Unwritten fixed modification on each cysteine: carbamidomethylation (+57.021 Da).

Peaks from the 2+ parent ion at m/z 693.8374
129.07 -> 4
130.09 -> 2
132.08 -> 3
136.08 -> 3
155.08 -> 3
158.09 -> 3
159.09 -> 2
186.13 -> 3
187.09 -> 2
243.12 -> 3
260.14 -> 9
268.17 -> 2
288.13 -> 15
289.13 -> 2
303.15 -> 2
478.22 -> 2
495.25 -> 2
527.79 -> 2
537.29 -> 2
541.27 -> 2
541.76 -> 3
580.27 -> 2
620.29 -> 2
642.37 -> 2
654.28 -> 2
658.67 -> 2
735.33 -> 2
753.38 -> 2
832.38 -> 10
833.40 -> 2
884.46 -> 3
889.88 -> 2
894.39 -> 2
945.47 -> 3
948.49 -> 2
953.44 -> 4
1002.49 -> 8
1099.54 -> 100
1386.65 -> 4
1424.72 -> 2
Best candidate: TWPGISSYANYK, probability 90%
Modifications: none
Calculated mass: 1385.6616 Da
Precursor error: -1.0 ppm
Observed mass: 1385.660 Da
Fragment annotation:
1099.54 y10
288.13 b2
832.38 y7
260.14 a2
1002.49 y9
136.08 Imm-Y
541.76 y10-NH3++
945.47 y8
159.09 Imm-W
268.17 PGI internal
478.22 y4-NH3
495.25 y4
537.29 b5-H2O
541.27 y10-H2O++

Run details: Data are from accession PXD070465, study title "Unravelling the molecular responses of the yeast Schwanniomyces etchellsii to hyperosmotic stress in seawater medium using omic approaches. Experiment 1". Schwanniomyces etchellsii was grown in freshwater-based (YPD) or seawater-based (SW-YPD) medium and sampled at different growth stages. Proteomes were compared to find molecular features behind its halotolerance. Conditions of this sample: organism: Schwanniomyces etchellsii; strain: CECT 11406; material: yeast cells. Cleavage enzyme: trypsin. Data were collected on TripleTOF 6600+.